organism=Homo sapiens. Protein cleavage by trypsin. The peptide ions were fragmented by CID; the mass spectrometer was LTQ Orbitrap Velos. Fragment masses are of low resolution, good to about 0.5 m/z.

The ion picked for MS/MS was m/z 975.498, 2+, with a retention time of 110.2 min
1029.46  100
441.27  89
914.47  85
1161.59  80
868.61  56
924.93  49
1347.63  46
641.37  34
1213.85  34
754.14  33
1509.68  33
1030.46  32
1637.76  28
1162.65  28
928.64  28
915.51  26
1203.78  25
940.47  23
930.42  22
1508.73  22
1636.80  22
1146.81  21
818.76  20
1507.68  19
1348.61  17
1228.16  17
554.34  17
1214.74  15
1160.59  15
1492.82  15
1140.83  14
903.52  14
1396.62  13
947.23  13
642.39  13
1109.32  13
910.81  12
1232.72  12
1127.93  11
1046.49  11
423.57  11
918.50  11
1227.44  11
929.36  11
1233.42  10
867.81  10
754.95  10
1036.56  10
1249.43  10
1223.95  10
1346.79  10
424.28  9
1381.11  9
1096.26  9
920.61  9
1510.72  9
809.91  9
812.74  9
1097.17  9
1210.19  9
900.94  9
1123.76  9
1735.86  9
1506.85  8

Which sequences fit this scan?
TLVEC(cam)WK(+4)DC(cam)LSIPYR(+6)
Confidence: 99%

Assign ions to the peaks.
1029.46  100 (y8)
441.27  89 (y3)
914.47  85 (y7)
1161.59  80 (y9)
868.61  56 (y13^2)
924.93  49 (y14^2)
1347.63  46 (y10)
641.37  34 (y5)
1213.85  34 (unassigned)
754.14  33 (y11^2)
1509.68  33 (b12)
1030.46  32 (y8 M+1)
1637.76  28 (unassigned)
1162.65  28 (y9 M+1)
928.64  28 (unassigned)
915.51  26 (y7 M+1)
1203.78  25 (unassigned)
940.47  23 (unassigned)
930.42  22 (unassigned)
1508.73  22 (y11 M+1)
1636.80  22 (y12)
1146.81  21 (unassigned)
818.76  20 (y12^2)
1507.68  19 (y11)
1348.61  17 (y10 M+1)
1228.16  17 (unassigned)
554.34  17 (y4)
1214.74  15 (unassigned)
1160.59  15 (unassigned)
1492.82  15 (unassigned)
1140.83  14 (unassigned)
903.52  14 (b7-H2O)
1396.62  13 (b11)
947.23  13 (unassigned)
642.39  13 (y5 M+1)
1109.32  13 (unassigned)
910.81  12 (unassigned)
1232.72  12 (unassigned)
1127.93  11 (unassigned)
1046.49  11 (unassigned)
423.57  11 (unassigned)
918.50  11 (unassigned)
1227.44  11 (unassigned)
929.36  11 (unassigned)
1233.42  10 (unassigned)
867.81  10 (unassigned)
754.95  10 (unassigned)
1036.56  10 (b8)
1249.43  10 (unassigned)
1223.95  10 (unassigned)
1346.79  10 (unassigned)
424.28  9 (y3-NH3)
1381.11  9 (unassigned)
1096.26  9 (unassigned)
920.61  9 (unassigned)
1510.72  9 (b12 M+1)
809.91  9 (unassigned)
812.74  9 (unassigned)
1097.17  9 (unassigned)
1210.19  9 (unassigned)
900.94  9 (unassigned)
1123.76  9 (unassigned)
1735.86  9 (y13)
1506.85  8 (unassigned)